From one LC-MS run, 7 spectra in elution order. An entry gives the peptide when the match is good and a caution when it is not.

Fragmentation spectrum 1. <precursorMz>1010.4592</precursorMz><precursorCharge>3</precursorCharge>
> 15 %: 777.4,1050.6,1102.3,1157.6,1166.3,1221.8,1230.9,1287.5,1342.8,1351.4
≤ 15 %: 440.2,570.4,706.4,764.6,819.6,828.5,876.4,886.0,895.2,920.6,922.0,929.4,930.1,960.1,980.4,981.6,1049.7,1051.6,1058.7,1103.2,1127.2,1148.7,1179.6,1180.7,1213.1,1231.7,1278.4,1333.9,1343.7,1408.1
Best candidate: SGALQIEQSEESDQGKYEC(+71.04)VATNSAGTR 0.75
Identified fragments: b6 (570.4), y7 (706.4), y14^2+ (764.6), y8 (777.4), y15-H2O^2+ (819.6), y15^2+ (828.5), y9 (876.4), y16^2+ (886.0), y17-H2O^2+ (920.6), y17^2+ (929.4), y19-H2O^2+ (1049.7), y10 (1050.6), y10 isotope (1051.6), y19^2+ (1058.7), y20^2+ (1102.3), b20^2+ (1127.2), y21^2+ (1166.3), y11 (1179.6), y11 isotope (1180.7), b22^2+ (1213.1), y22-H2O^2+ (1221.8), y22^2+ (1230.9), y23-H2O^2+ (1278.4), y23^2+ (1287.5), y24^2+ (1351.4)

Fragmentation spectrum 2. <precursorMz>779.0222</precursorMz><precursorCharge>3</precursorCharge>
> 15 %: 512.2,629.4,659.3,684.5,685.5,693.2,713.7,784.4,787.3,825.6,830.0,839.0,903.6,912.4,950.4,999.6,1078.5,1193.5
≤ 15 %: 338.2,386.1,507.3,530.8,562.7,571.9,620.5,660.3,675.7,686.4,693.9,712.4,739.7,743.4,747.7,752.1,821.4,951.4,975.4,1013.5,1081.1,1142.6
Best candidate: TQRPAMVQTEDQYQFC(+71.04)YR 0.90
Formula: C100H151N29O32S2
Precursor error: -3.2 ppm
Backbone bonds with an ion: 13 of 17
Identified fragments: y2 (338.2), b3 (386.1), b9^2+ (507.3), y3 (512.2), b10^2+ (571.9), b11-H2O^2+ (620.5), b11^2+ (629.4), y4 (659.3), y4 isotope (660.3), b12-H2O^2+ (684.5), b6 (685.5), b6 isotope (686.4), b12^2+ (693.2), y10^2+ (712.4), b7 (784.4), y5 (787.3), b14-H2O^2+ (830.0), b14^2+ (839.0), b15-H2O^2+ (903.6), b8 or b15^2+ (912.4), y6 (950.4), y6 isotope (951.4), y15^2+ (975.4), b16^2+ (999.6), b9 (1013.5), y7 (1078.5), b17^2+ (1081.1), b10 (1142.6), y8 (1193.5)

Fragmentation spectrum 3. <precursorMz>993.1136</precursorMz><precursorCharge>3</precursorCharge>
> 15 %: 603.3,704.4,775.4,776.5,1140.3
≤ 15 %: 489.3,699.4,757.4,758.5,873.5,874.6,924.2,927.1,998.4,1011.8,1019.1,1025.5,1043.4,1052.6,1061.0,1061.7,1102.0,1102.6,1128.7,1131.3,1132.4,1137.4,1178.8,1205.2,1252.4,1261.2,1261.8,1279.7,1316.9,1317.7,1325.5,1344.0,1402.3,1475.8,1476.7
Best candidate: SGALQIESSEETDQGKYEC(+47.98)VATNSAGVR 0.90
Formula: C119H193N35O52S
Precursor error: -2.2 ppm
Backbone bonds with an ion: 11 of 27
Identified fragments: y5 (489.3), y6 (603.3), b7 (699.4), y7 (704.4), y8-H2O (757.4), y8-H2O isotope (758.5), y8 (775.4), y8 isotope (776.5), y16^2+ or b9 (873.5), y10 (1025.5), b19-H2O^2+ (1043.4), b19^2+ (1052.6), b20^2+ (1102.0), y21-H2O^2+ (1131.3), y21^2+ (1140.3), y23^2+ (1261.2), b24-H2O^2+ (1279.7), y12 (1317.7), b27^2+ (1402.3), b14 (1475.8), b14 isotope (1476.7)

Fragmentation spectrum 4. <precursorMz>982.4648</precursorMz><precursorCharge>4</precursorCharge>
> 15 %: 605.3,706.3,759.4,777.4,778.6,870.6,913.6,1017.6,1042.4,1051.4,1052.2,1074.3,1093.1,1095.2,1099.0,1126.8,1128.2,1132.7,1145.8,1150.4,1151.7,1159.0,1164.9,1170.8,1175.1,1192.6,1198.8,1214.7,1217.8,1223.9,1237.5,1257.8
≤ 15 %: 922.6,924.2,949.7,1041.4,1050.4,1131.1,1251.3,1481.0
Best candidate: SESIGGTPIRGALQIEQSEESDQGKYEC(+57.02)VATNSAGTR picked at isotope +1 0.98
Formula: C160H261N49O64S
Backbone bonds with an ion: 17 of 36
Identified fragments: y6 (605.3), y7 (706.3), y8-H2O (759.4), y8 (777.4), y8 isotope (778.6), y17^2+ (922.6), b28^3+ (1017.6), b20^2+ or y19-H2O^2+ (1042.4), y19^2+ (1051.4), b30^3+ (1074.3), y20^2+ (1095.2), y30^3+ (1099.0), b12 or y31-H2O^3+ (1126.8), y31^3+ (1132.7), y32^3+ (1151.7), y21^2+ (1159.0), y33^3+ (1170.8), b33^3+ (1175.1), y22-H2O^2+ (1214.7), b35^3+ (1217.8), y22^2+ (1223.9), y35^3+ (1237.5), b36^3+ (1251.3), b15 (1481.0)

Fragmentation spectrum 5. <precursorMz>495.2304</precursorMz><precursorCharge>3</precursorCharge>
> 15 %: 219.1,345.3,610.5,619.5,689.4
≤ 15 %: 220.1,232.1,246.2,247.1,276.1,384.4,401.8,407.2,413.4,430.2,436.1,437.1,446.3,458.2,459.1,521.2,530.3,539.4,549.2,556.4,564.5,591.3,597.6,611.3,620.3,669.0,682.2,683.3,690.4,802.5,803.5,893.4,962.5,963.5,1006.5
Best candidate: FVC(+57.02)DC(+57.02)IGT(-18.01)GFLGR 0.85
Formula: C65H98N18O18S2
Precursor error: -3.6 ppm
Backbone bonds with an ion: 9 of 12
Identified fragments: a2 (219.1), y2 (232.1), b2 (247.1), y3 (345.3), b3 (407.2), y10^2+ (539.4), y5 (549.2), y11-H2O^2+ (610.5), y11^2+ (619.5), y12^2+ (669.0), b5 (682.2), b5 isotope (683.3), y7 (689.4), y7 isotope (690.4), y8 (802.5), y8 isotope (803.5), y9 (962.5), y9 isotope (963.5)

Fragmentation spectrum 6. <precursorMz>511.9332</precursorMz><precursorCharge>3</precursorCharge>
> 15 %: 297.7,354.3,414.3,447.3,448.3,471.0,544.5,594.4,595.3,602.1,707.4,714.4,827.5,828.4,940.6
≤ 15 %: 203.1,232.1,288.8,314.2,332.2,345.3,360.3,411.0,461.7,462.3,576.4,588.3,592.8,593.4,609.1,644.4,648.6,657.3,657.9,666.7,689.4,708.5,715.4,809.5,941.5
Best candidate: TTEPN(+0.98)GLLLFSQGR 0.90
Formula: C67H108N18O23
Precursor error: -3.7 ppm
Backbone bonds with an ion: 8 of 13
Identified fragments: b2 (203.1), y2 (232.1), y5^2+ (297.7), b3-H2O (314.2), b3 (332.2), y6^2+ (354.3), y3 (360.3), y7^2+ (411.0), b8^2+ (414.3), y4 (447.3), y4 isotope (448.3), b9^2+ (471.0), b10^2+ or y10-H2O^2+ (544.5), y5-H2O (576.4), y5 (594.4), y11^2+ (602.1), y12^2+ (666.7), y6-H2O (689.4), y6 (707.4), b7 (714.4), b7 isotope (715.4), b8-H2O (809.5), b8 (827.5), b8 isotope (828.4), b9 (940.6), b9 isotope (941.5)

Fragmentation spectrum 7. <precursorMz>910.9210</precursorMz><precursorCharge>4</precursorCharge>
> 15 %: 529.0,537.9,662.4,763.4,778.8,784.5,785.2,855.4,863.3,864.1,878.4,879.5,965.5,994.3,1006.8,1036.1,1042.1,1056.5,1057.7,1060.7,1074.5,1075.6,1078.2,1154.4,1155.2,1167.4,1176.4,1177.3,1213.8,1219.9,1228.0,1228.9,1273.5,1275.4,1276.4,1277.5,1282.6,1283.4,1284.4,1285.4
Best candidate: TATMLC(+57.02)AASGNPDPEITWFKDFLPVDTSNNN(+0.98)GR 0.65; alternatively TATMLC(+57.02)AASGNPDPEITWFKDFLPVDTSNN(+0.98)NGR 0.15; alternatively TATMLC(+57.02)AASGNPDPEITWFKDFLPVDTSN(+0.98)NNGR 0.10
Localization is not certain.
Identified fragments for the leading candidate: y10^2+ (537.9), y6 (662.4), y7 (763.4), y20^3+ (784.5), y22^3+ (855.4), y15^2+ (863.3), y8 (878.4), y8 isotope (879.5), y17^2+ (1006.8), y28^3+ (1042.1), y10-H2O (1056.5), y10 (1074.5), y10 isotope (1075.6), b21^2+ (1154.4), y20^2+ (1176.4), b22^2+ (1228.0), b13-NH3 or y22-H2O^2+ (1273.5), b23^2+ (1284.4)

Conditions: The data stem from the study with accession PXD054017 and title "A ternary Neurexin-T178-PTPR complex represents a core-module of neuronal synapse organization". The study covers Mus musculus and Rattus norvegicus. The sample: material: brain membrane fraction; treatment: affinity purification with anti-NRX1-3; method: Orbitrap Elite, CID top10. For digestion, trypsin was used. Which fragmentation method? CID. Fragment m/z values are accurate only to about 0.5.